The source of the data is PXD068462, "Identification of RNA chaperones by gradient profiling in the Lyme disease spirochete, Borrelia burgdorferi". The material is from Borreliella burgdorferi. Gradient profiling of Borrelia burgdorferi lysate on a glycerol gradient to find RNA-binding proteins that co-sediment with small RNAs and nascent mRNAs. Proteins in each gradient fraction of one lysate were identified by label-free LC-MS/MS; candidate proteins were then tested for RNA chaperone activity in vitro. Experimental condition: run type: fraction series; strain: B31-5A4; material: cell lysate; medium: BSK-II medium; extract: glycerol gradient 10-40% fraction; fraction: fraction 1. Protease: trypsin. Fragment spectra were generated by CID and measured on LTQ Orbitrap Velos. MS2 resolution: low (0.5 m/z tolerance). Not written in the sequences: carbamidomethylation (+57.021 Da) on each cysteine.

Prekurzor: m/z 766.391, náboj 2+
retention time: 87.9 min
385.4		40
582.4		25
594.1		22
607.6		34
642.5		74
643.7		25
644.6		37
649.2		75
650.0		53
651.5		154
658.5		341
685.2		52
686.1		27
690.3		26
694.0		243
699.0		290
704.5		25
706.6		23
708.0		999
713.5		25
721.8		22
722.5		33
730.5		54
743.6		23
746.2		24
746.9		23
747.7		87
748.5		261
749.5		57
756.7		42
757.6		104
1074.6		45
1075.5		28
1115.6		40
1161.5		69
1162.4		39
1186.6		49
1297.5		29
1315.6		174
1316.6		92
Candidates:
* SLGISPFHEFAEVV	99%
Theoretical neutral mass: 1530.7718 Da; Matched intensity: 58%; Cleavages seen: 6 of 13; Neutral mass: 1530.767 Da
Annotated peaks: {"b12++": 658.5, "b13-H2O++": 699.0, "b13++": 708.0, "parent-H2O++": 757.6, "y9+": 1074.6, "y9+ isotope": 1075.5, "b10+": 1115.6, "y10+": 1161.5, "y10+ isotope": 1162.4, "b11+": 1186.6, "b12+": 1315.6, "b12+ isotope": 1316.6}